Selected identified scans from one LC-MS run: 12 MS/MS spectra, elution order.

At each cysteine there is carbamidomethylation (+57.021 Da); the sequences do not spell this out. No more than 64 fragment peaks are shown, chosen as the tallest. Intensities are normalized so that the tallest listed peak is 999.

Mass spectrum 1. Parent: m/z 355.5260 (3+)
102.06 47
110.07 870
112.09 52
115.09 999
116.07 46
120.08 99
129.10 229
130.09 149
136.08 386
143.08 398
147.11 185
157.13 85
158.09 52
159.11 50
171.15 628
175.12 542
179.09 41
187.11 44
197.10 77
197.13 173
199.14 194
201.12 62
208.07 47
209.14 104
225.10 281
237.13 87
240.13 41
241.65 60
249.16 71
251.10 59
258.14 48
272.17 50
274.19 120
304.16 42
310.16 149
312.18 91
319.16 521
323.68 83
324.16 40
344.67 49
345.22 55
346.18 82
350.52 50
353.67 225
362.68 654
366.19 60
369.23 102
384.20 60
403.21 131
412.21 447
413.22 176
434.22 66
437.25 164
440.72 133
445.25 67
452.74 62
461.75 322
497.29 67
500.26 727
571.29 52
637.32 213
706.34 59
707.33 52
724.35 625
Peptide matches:
1. [Carbamyl]-VVVSHSTHR	confident, 99%
Chemical formula: C44H73N17O14
Theoretical neutral mass: 1063.5523 Da
Explained intensity: 72%
Cleavages seen: 8 of 8
Source protein: Eukaryotic translation initiation factor 3 subunit M (EIF3M, Q7L2H7)
Order not shown by the fragments: none
Peak labels: 110.07 imm H | 112.09 imm R-NH3 | 115.09 a1 | 143.08 b1 | 158.09 y1-NH3 | 159.11 int(VS-CO) | 171.15 int(VV-CO) | 175.12 y1 | 187.11 int(VS) | 197.10 int(SH-CO) | 199.14 int(VV) | 225.10 int(SH) | 310.16 y5-H2O++ | 312.18 y2 | 319.16 y5++ | 353.67 y6-H2O++ | 362.68 y6++ | 403.21 y7-H2O++ | 412.21 y7++ | 413.22 y3 | 452.74 y8-H2O++ | 461.75 y8++ | 500.26 y4 | 637.32 y5 | 706.34 y6-H2O | 724.35 y6

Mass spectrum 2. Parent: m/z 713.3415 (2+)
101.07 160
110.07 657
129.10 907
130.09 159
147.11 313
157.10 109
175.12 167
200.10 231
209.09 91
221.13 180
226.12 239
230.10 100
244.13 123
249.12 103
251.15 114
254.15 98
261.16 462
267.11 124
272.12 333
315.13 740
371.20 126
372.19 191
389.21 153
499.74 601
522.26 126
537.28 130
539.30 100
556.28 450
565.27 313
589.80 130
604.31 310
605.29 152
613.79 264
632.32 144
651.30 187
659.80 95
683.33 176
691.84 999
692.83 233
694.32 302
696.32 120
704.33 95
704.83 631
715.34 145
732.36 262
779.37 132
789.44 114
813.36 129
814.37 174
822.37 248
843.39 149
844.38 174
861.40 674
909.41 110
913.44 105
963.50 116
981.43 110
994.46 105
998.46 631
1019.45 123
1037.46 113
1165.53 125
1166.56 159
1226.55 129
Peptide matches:
1. [Carbamyl]-GVDLHEQSQQNK	confident, 99%
Chemical formula: C57H92N20O23
Theoretical neutral mass: 1424.6644 Da
Explained intensity: 66%
Cleavages seen: 10 of 11
Source protein: Ras-related protein Rab-5B (RAB5B, P61020)
Order not shown by the fragments: G1-V2
Peak labels: 101.07 imm Q | 110.07 imm H | 129.10 y1-H2O | 130.09 y1-NH3 | 147.11 y1 | 200.10 b2 | 244.13 y2-NH3 | 251.15 int(LH) | 261.16 y2 | 267.11 int(HE) | 315.13 b3 | 371.20 y3-H2O | 372.19 y3-NH3 | 389.21 y3 | 499.74 y8++ | 537.28 a5 | 556.28 y9++ | 565.27 b5 | 604.31 y5 | 613.79 y10++ | 694.32 b6 | 704.33 parent-H2O++ | 704.83 parent-NH3++ | 715.34 y6-NH3 | 732.36 y6 | 822.37 b7 | 844.38 y7-NH3 | 861.40 y7 | 909.41 b8 | 981.43 y8-NH3 | 998.46 y8 | 1019.45 b9-H2O | 1037.46 b9 | 1165.53 b10

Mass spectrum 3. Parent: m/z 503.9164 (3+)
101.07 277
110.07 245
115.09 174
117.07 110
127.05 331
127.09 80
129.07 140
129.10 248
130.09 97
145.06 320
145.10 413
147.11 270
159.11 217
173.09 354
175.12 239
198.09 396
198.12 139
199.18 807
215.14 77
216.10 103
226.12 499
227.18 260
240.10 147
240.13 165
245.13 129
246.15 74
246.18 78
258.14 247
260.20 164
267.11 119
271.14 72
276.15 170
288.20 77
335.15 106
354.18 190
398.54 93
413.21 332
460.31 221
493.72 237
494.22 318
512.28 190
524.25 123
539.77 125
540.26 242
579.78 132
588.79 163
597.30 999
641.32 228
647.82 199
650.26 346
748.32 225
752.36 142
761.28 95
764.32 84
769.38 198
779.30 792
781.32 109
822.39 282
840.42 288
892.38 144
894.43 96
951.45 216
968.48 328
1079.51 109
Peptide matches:
1. [Carbamyl]-TATPQQAQEVHEK	confident, 99%
Chemical formula: C62H100N20O24
Theoretical neutral mass: 1508.7219 Da
Explained intensity: 56%
Cleavages seen: 11 of 12
Source protein: Triosephosphate isomerase (TPI1, P60174)
Order not shown by the fragments: P4-Q5
Peak labels: 101.07 imm Q | 110.07 imm H | 117.07 a1 | 129.10 y1-H2O | 130.09 y1-NH3 | 145.06 b1 | 145.10 int(AT-CO) | 147.11 y1 | 173.09 int(AT) | 198.09 b2-H2O | 198.12 int(PQ-CO) | 216.10 b2 | 226.12 int(PQ) | 258.14 y2-H2O | 267.11 int(HE) | 276.15 y2 | 354.18 int(PQQ) | 398.54 y10+++ | 413.21 y3 | 512.28 y4 | 524.25 b5-H2O | 539.77 y9-H2O++ | 540.26 y9-NH3++ | 588.79 y10-NH3++ | 597.30 y10++ | 641.32 y5 | 647.82 y11++ | 752.36 y6-NH3 | 769.38 y6 | 840.42 y7 | 951.45 y8-NH3 | 968.48 y8 | 1079.51 b10-H2O

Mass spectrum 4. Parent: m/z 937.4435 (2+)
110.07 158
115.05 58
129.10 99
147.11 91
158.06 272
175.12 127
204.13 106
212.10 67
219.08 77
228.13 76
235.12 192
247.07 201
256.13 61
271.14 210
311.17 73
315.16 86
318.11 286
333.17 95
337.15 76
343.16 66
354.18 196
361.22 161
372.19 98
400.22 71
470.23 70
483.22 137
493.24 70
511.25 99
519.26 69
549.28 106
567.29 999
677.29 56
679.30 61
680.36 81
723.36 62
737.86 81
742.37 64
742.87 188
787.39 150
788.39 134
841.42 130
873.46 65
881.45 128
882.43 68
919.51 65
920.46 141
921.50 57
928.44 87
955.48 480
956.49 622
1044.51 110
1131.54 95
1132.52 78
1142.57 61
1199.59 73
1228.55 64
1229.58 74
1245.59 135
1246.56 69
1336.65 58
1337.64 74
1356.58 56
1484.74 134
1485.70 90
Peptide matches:
1. [Carbamyl]-NLTEQNSYSNIPHEGK	confident, 99%
Chemical formula: C78H120N24O30
Theoretical neutral mass: 1872.8602 Da
Explained intensity: 40%
Cleavages seen: 12 of 15
Order not shown by the fragments: E4-Q5, S9-I11
Peak labels: 110.07 imm H | 129.10 y1-H2O | 147.11 y1 | 158.06 b1 | 204.13 y2 | 271.14 b2 | 315.16 y3-H2O | 333.17 y3 | 354.18 b3-H2O | 372.19 b3 | 470.23 y4 | 483.22 b4-H2O | 549.28 y5-H2O | 567.29 y5 | 881.45 y8 | 928.44 parent-H2O++ | 1044.51 y9 | 1131.54 y10 | 1228.55 y11-NH3 | 1245.59 y11

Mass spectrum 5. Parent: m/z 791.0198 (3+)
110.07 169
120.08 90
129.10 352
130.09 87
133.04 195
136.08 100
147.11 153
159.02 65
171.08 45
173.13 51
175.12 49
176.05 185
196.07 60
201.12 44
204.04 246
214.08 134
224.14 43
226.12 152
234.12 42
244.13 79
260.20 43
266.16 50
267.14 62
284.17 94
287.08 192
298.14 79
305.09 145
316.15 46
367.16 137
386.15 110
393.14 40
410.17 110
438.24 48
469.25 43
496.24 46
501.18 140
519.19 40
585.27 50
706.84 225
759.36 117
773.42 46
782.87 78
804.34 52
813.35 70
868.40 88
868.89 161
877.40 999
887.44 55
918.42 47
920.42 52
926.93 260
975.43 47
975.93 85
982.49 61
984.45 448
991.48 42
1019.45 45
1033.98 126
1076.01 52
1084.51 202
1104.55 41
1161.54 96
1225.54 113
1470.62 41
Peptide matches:
1. [Carbamyl]-CTVDVPEDLREACANENAHK	probable, 90%
Chemical formula: C94H151N31O37S2
Theoretical neutral mass: 2370.0329 Da
Explained intensity: 69%
Cleavages seen: 9 of 19
Source protein: RNA-binding protein FXR1 (FXR1, P51114)
Order not shown by the fragments: P6-D8, L9-E16, N17-A18
Peak labels: 110.07 imm H | 129.10 y1-H2O | 130.09 y1-NH3 | 133.04 imm C(cam) | 147.11 y1 | 173.13 int(TV-CO) | 176.05 a1 | 201.12 int(TV) | 204.04 b1 | 266.16 y2-H2O | 267.14 y2-NH3 | 284.17 y2 | 287.08 b2-H2O | 298.14 int(TVD-H2O) | 305.09 b2 | 316.15 int(TVD) | 386.15 b3-H2O | 469.25 y4 | 501.18 b4-H2O | 519.19 b4 | 706.84 y12++ | 868.40 y15-H2O++ | 868.89 y15-NH3++ | 877.40 y15++ | 918.42 y16-NH3++ | 926.93 y16++ | 975.43 y17-H2O++ | 975.93 y17-NH3++ | 984.45 y17++ | 1033.98 y18++ | 1084.51 y19++

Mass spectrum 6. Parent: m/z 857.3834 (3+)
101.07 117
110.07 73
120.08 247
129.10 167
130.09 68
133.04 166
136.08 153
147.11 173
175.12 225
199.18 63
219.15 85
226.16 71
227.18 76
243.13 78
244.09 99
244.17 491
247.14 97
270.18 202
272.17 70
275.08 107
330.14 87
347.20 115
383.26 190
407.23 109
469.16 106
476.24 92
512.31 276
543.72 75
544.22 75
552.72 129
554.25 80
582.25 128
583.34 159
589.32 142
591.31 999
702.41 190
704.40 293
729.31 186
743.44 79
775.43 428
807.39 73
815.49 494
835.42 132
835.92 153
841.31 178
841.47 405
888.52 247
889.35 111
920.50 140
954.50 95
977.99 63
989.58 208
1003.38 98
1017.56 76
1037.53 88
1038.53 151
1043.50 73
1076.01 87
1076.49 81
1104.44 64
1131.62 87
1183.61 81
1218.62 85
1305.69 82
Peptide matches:
1. NCGHIFCNTCSSNELALPSYPK with an M+1 precursor	probable, 90%
Chemical formula: C108H165N31O36S3
Theoretical neutral mass: 2568.1196 Da
Explained intensity: 54%
Cleavages seen: 17 of 21
Source protein: RUN and FYVE domain-containing protein 1 (RUFY1, Q96T51)
Order not shown by the fragments: N1-C2, G3-H4, C10-S11, P18-S19
Peak labels: 110.07 imm H | 120.08 imm F | 129.10 y1-H2O | 130.09 y1-NH3 | 133.04 imm C(cam) | 136.08 imm Y | 147.11 y1 | 226.16 y2-H2O | 243.13 int(EL) | 244.09 int(NE) | 244.17 y2 | 275.08 b2 | 407.23 y3 | 469.16 b4 | 543.72 b9-H2O++ | 544.22 b9-NH3++ | 552.72 b9++ | 554.25 a5 | 582.25 b5 | 591.31 y5 | 704.40 y6 | 729.31 b6 | 775.43 y7 | 841.31 b14++ | 888.52 y8 | 889.35 b7 | 1003.38 b8 | 1017.56 y9 | 1104.44 b9 | 1131.62 y10 | 1218.62 y11

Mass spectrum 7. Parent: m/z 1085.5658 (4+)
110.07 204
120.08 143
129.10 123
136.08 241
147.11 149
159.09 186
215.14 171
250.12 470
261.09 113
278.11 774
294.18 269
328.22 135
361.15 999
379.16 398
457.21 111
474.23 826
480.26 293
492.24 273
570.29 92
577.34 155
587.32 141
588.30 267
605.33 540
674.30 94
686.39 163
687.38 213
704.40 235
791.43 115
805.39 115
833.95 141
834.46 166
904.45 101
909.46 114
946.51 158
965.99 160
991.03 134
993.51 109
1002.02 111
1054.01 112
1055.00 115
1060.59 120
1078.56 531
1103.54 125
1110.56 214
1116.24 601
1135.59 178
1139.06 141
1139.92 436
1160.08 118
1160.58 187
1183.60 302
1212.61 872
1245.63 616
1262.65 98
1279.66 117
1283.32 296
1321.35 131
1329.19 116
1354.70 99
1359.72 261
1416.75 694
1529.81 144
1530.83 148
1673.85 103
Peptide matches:
1. NYTLLVSMAPLTNEIRPVSSCTPQHIGPAIPEVSSVWFK	probable, 90%
Chemical formula: C196H308N50O57S2
Theoretical neutral mass: 4338.2181 Da
Explained intensity: 81%
Cleavages seen: 16 of 38
Order not shown by the fragments: N1-Y2, P10-T22, P23-Q24, H25-I26, P28-I30, P31-V36
Peak labels: 110.07 imm H | 120.08 imm F | 129.10 y1-H2O | 136.08 imm Y | 147.11 y1 | 159.09 imm W | 215.14 int(TL) | 250.12 a2 | 261.09 b2-NH3 | 278.11 b2 | 294.18 y2 | 328.22 int(TLL) | 361.15 b3-H2O | 379.16 b3 | 474.23 b4-H2O | 480.26 y3 | 492.24 b4 | 577.34 a5 | 587.32 b5-H2O | 588.30 b5-NH3 | 605.33 b5 | 686.39 b6-H2O | 687.38 b6-NH3 | 704.40 b6 | 791.43 b7 | 833.95 y15++ | 834.46 y7-H2O | 904.45 b8-H2O | 946.51 y17++ | 993.51 b9 | 1078.56 y9 | 1116.24 y30+++ | 1139.92 y31+++ | 1183.60 y32+++ | 1212.61 y33+++ | 1245.63 y34+++ | 1283.32 y35+++ | 1354.70 y37+++ | 1359.72 y12 | 1416.75 y13 | 1673.85 y30++

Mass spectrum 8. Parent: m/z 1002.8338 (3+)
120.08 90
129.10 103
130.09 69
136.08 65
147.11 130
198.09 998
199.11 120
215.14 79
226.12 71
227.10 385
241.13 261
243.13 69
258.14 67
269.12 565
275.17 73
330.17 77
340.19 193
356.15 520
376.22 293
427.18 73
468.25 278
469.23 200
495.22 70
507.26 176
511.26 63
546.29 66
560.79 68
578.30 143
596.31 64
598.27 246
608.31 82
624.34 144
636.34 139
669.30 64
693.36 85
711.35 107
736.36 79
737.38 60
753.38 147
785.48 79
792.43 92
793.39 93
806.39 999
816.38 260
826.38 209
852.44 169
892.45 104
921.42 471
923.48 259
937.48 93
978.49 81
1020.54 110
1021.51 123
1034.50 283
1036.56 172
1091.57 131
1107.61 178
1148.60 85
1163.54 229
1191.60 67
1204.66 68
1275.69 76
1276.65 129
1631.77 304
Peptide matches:
1. [Carbamyl]-GPAPELQGVEVALAPEELELDPMAMTQK	confident, 99%
Chemical formula: C130H212N32O45S2
Theoretical neutral mass: 3005.4726 Da
Explained intensity: 74%
Cleavages seen: 18 of 27
Source protein: Splicing factor 3B subunit 2 (SF3B2, Q13435)
Order not shown by the fragments: G1-P2, P4-E5, E10-A12, L13-A14, P15-L18, P22-M23
Peak labels: 129.10 y1-H2O | 130.09 y1-NH3 | 147.11 y1 | 198.09 b2 | 199.11 int(PE-CO) | 215.14 int(EL-CO) | 227.10 int(PE) | 241.13 a3 | 243.13 int(EL) | 258.14 y2-NH3 | 269.12 b3 | 275.17 y2 | 340.19 int(PEL) | 356.15 int(PEE) | 376.22 y3 | 427.18 int(APEE) | 468.25 int(PELQ) | 469.23 int(PEEL) | 495.22 b5 | 507.26 y4 | 578.30 y5 | 598.27 int(PEELE) | 608.31 b6 | 624.34 int(PELQGV) | 636.34 int(PAPELQ) | 711.35 int(PEELEL) | 736.36 b7 | 793.39 b8 | 806.39 y7 | 816.38 y14++ | 892.45 b9 | 921.42 y8 | 1034.50 y9 | 1163.54 y10 | 1191.60 b12 | 1631.77 y14

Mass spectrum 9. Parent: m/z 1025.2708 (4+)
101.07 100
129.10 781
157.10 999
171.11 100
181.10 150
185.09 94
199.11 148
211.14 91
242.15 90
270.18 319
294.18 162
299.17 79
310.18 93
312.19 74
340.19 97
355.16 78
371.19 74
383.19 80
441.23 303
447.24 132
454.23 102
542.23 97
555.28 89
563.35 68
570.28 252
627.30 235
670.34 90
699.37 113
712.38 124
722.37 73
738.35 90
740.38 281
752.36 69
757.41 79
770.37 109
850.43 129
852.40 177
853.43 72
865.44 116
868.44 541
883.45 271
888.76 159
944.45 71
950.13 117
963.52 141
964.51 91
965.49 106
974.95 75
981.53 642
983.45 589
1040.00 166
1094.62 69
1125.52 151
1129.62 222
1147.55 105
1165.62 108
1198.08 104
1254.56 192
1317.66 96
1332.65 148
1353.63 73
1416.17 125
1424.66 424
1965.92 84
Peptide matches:
1. [Carbamyl]-IIPTLEEGLQLPSPTATSQLPLESDAVECLNYQHYK	probable, 90%
Chemical formula: C181H285N45O61S
Theoretical neutral mass: 4097.0303 Da
Explained intensity: 67%
Cleavages seen: 17 of 35
Source protein: Heterogeneous nuclear ribonucleoprotein K (HNRNPK, P61978)
Order not shown by the fragments: P3-L11, P12-S13, P14-A16, S18-Q19, P21-D25, Y32-Q33, Y35-K36
Peak labels: 101.07 imm Q | 129.10 a1 | 157.10 b1 | 171.11 int(GL) | 181.10 int(PT-H2O) | 185.09 int(PS) | 199.11 int(PT) | 211.14 int(IP) | 242.15 int(LQ) | 270.18 b2 | 294.18 int(IPT-H2O) | 299.17 int(GLQ) | 310.18 y2 | 312.19 int(IPT) | 340.19 int(PLE) | 371.19 int(PTAT) | 383.19 int(PSPT) | 441.23 int(PTLE) | 447.24 y3 | 454.23 int(PSPTA) | 555.28 int(PSPTAT) | 563.35 b5-H2O | 570.28 int(PTLEE) | 627.30 int(PTLEEG) | 738.35 y5 | 852.40 y6 | 888.76 y23+++ | 950.13 y25+++ | 965.49 y7 | 974.95 y16-NH3++ | 983.45 y16++ | 1040.00 y17++ | 1125.52 y8 | 1147.55 y19++ | 1198.08 y20++ | 1254.56 y9 | 1332.65 y23++ | 1353.63 y10 | 1416.17 y25-NH3++ | 1424.66 y11 | 1965.92 y16

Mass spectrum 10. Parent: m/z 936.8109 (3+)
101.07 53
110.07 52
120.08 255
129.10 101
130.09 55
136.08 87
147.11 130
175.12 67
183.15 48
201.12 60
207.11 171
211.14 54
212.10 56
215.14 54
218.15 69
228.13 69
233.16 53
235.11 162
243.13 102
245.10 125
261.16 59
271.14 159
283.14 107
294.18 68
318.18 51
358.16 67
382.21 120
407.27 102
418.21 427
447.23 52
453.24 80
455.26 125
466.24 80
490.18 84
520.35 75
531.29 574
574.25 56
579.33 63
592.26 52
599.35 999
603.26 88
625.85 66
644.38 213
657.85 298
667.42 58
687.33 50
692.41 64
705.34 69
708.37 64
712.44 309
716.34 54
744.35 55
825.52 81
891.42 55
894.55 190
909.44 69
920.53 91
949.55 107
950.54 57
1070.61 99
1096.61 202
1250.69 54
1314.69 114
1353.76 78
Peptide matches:
1. SFLDELGFLEIETPM[Oxidation]MNIIPGGAVAK	probable, 85%
2. SFLDELGFLEIETPMM[Oxidation]NIIPGGAVAK	unlikely, 5%
Chemical formula: C127H202N28O39S2
Theoretical neutral mass: 2807.4125 Da
Explained intensity: 61%
Cleavages seen: 12 of 25
Source protein: Lysine--tRNA ligase (KARS1, Q15046)
Order not shown by the fragments: S1-F2, L3-E5, G7-F8, L9-E12, P14-M15, M16-N17, P20-V24
Peak labels (top candidate): 120.08 imm F | 129.10 y1-H2O | 130.09 y1-NH3 | 147.11 y1 | 183.15 int(IP-CO) | 201.12 y2-NH3 | 207.11 a2 | 211.14 int(IP) | 212.10 int(PGG) | 215.14 int(EL-CO) | 218.15 y2 | 228.13 int(NI) | 233.16 int(FL-CO) | 235.11 b2 | 243.13 int(EL) | 245.10 int(PM[Oxidation]) | 261.16 int(FL) | 283.14 int(PGGA) | 318.18 int(LGF) | 358.16 int(LDE) | 382.21 int(PGGAV) | 447.23 int(ELGF) | 453.24 int(PGGAVA) | 490.18 int(PM[Oxidation]MN) | 574.25 b5-H2O | 592.26 b5 | 599.35 y7 | 625.85 y13-CH4SO++ | 657.85 y13++ | 687.33 b6-H2O | 705.34 b6 | 708.37 y14++ | 712.44 y8 | 716.34 int(PM[Oxidation]MNII) | 744.35 b7-H2O | 825.52 y9 | 891.42 b8-H2O | 909.44 b8 | 1070.61 y11 | 1250.69 y13-CH4SO | 1314.69 y13

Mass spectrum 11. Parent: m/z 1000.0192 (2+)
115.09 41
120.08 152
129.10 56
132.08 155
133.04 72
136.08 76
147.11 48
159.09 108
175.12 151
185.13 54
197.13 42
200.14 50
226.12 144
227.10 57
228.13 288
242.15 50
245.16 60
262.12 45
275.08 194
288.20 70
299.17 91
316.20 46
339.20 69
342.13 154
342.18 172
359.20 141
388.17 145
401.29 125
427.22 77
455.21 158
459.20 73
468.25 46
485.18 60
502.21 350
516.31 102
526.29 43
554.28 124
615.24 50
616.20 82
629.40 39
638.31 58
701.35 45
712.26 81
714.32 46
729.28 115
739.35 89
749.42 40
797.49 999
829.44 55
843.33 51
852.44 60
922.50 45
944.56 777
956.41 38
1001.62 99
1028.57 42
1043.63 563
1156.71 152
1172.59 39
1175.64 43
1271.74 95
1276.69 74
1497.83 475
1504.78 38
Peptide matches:
1. [Carbamyl]-AINCPEDIVFPALDILR	confident, 99%
Chemical formula: C89H143N23O27S
Theoretical neutral mass: 1998.0244 Da
Explained intensity: 67%
Cleavages seen: 13 of 16
Source protein: Phospholipase A-2-activating protein (PLAA, Q9Y263)
Order not shown by the fragments: A1-I2, P5-E6, P11-A12
Peak labels: 120.08 imm F | 133.04 imm C(cam) | 175.12 y1 | 185.13 int(AL) | 200.14 a2 | 227.10 int(PE) | 228.13 b2 | 275.08 int(NC) | 288.20 y2 | 342.13 int(PED) | 342.18 b3 | 388.17 int(INC) | 401.29 y3 | 455.21 int(PEDI) | 485.18 b4-NH3 | 516.31 y4 | 554.28 int(PEDIV) | 629.40 y5 | 701.35 int(PEDIVF) | 749.42 y13++ | 797.49 y7 | 829.44 y14++ | 843.33 b7 | 944.56 y8 | 956.41 b8 | 1043.63 y9 | 1156.71 y10 | 1271.74 y11 | 1497.83 y13

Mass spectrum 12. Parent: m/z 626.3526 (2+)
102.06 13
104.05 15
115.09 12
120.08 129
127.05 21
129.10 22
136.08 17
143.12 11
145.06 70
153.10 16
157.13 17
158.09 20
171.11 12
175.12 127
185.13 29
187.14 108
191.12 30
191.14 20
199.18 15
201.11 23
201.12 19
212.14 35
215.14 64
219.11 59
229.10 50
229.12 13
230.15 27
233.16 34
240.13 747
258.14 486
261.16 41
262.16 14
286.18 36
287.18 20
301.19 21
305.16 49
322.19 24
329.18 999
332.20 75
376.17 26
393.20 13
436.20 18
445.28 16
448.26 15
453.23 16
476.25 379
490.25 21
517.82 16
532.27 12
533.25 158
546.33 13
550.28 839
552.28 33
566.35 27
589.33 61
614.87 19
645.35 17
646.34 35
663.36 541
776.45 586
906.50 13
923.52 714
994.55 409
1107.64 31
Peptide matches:
1. [Carbamyl]-TIAFLLPMFR	confident, 99%
Chemical formula: C60H94N14O13S
Theoretical neutral mass: 1250.6846 Da
Explained intensity: 92%
Cleavages seen: 9 of 9
Source protein: Probable ATP-dependent RNA helicase DDX46 (DDX46, Q7L014)
Order not shown by the fragments: none
Peak labels: 104.05 imm M | 120.08 imm F | 145.06 b1 | 157.13 int(IA-CO) | 158.09 y1-NH3 | 175.12 y1 | 185.13 int(IA) | 191.12 int(AF-CO) | 201.11 int(PM-CO) | 219.11 int(AF) | 229.10 int(PM) | 230.15 a2 | 233.16 int(FL-CO) | 240.13 b2-H2O | 258.14 b2 | 261.16 int(FL) | 301.19 a3 | 305.16 y2-NH3 | 322.19 y2 | 329.18 b3 | 332.20 int(IAF) | 376.17 int(PMF) | 436.20 y3-NH3 | 445.28 int(IAFL) | 448.26 a4 | 453.23 y3 | 476.25 b4 | 532.27 y4-H2O | 533.25 y4-NH3 | 550.28 y4 | 589.33 b5 | 646.34 y5-NH3 | 663.36 y5 | 776.45 y6 | 923.52 y7 | 994.55 y8 | 1107.64 y9

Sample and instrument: The analysed material came from Homo sapiens. Conditions of this sample: material: cell line; strain: SNU119. Peptides were produced with trypsin as the protease. Dissociation method: HCD.